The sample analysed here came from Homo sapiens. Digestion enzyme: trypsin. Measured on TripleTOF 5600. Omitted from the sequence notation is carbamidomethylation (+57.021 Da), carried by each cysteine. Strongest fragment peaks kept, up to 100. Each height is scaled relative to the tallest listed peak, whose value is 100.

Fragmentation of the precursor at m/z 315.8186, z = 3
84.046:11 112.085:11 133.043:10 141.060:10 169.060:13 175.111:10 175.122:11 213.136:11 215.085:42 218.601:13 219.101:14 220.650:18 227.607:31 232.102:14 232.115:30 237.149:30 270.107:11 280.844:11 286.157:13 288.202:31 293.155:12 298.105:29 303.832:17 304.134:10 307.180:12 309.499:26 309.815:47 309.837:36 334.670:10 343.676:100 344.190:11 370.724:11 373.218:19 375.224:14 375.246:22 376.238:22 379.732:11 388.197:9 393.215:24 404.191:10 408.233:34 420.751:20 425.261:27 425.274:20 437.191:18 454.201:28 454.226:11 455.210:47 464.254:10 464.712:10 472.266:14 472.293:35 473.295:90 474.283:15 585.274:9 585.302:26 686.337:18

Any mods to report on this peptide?
No, none to report.

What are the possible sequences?
- CVTCHLR - 0.99

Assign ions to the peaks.
a_1 133.043, y_1 175.122, y_3(2+) 213.136, a_2 232.115, y_2 288.202, y_4(2+) 293.155, prec-H2O(3+) 309.815, y_5-H2O(2+) 334.670, y_5(2+) 343.676, y_6(2+) 393.215, y_3-NH3 408.233, y_3 425.261, y_4 585.302, y_5 686.337